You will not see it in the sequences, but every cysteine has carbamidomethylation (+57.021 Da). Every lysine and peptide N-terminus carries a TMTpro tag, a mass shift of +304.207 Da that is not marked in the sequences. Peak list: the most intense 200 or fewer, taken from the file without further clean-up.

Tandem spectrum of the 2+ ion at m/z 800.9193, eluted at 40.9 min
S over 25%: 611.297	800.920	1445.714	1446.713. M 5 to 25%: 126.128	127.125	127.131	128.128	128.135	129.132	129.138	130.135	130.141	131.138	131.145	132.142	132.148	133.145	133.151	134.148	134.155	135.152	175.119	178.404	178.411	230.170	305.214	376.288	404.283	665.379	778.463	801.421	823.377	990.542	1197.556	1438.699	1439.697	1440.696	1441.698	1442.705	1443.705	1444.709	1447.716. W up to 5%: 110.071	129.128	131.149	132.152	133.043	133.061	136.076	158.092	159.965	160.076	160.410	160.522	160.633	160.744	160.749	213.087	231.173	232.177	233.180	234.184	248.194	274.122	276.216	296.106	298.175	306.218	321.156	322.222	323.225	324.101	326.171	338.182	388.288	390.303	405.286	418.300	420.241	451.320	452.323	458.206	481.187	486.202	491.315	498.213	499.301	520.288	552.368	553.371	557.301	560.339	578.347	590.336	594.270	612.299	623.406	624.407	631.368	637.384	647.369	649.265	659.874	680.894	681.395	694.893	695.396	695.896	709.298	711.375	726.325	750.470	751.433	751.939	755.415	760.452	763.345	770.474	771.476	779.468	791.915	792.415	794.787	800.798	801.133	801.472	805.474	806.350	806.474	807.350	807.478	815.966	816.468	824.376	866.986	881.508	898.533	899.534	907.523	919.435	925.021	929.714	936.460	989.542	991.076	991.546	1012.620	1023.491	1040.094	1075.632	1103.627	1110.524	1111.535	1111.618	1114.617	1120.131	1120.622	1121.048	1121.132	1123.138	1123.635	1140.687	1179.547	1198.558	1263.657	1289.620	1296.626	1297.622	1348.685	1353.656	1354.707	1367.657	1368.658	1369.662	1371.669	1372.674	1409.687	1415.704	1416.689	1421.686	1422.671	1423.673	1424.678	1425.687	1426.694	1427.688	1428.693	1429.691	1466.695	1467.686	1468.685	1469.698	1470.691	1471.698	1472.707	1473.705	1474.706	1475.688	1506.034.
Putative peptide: VSSSLPDICYR (almost certain)
Modified residues: only the fixed ones
Elemental formula: C63[13C]7H114N16[15N]2O22S
Precursor error: -0.7 ppm
Explained intensity: 66%
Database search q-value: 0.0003
Organism: Homo sapiens
Precursor neutral mass: 1599.824 Da
Specificity: one end was not made by the enzyme
Fragment annotation:
175.119: y1
338.182: y2
498.213: y3
611.297: y4
726.325: y5
823.377: y6
936.460: y7
1023.491: y8
1110.524: y9
1197.556: y10
404.283: b1
491.315: b2
578.347: b3
665.379: b4
778.463: b5
990.542: b7
1103.627: b8
1263.657: b9
158.092: y1-NH3
321.156: y2-NH3
481.187: y3-NH3
594.270: y4-NH3
709.298: y5-NH3
806.350: y6-NH3
919.435: y7-NH3
1179.547: y10-H2O
560.339: b3-H2O
647.369: b4-H2O
760.452: b5-H2O
376.288: a1
637.384: a4
750.470: a5
1075.632: a8
791.915: precursor-H2O++
800.920: precursor++
213.087: internal PD
274.122: internal IC
296.106: internal CY-CO
298.175: internal SLP
324.101: internal CY
326.171: internal LPD
486.202: internal PDIC
649.265: internal PDICY
133.043: Imm-C(cam)
136.076: Imm-Y
305.214: tag ion
126.128: reporter ion
127.125: reporter ion
127.131: reporter ion
128.128: reporter ion
128.135: reporter ion
129.128: reporter ion
129.132: reporter ion
129.138: reporter ion
130.135: reporter ion
130.141: reporter ion
131.138: reporter ion
131.145: reporter ion
131.149: reporter ion
132.142: reporter ion
132.148: reporter ion
132.152: reporter ion
133.145: reporter ion
133.151: reporter ion
134.148: reporter ion
134.155: reporter ion
135.152: reporter ion
306.218: tag ion iso1
405.286: b1 iso1
612.299: y4 iso1
779.468: b5 iso1
792.415: precursor-H2O++ iso1
801.421: precursor++ iso1
807.350: y6-NH3 iso1
824.376: y6 iso1
991.546: b7 iso1
1111.535: y9 iso1
1198.558: y10 iso1

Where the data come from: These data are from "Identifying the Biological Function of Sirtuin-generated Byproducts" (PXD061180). Material from Homo sapiens was analysed. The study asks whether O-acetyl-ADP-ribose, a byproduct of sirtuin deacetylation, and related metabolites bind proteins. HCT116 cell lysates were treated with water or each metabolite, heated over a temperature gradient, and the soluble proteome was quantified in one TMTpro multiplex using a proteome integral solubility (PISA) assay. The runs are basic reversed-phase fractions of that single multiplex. Sample details: strain: HCT116; material: cell lysate; extract: soluble fraction after 48-58 °C heat gradient; multiplexed treatments: water control, O-acetyl-ADP-ribose, ADP-ribose, nicotinamide, NAD, AMP (1 mM each). Digested with trypsin. Fragment spectra were generated by HCD and measured on Orbitrap Fusion Lumos.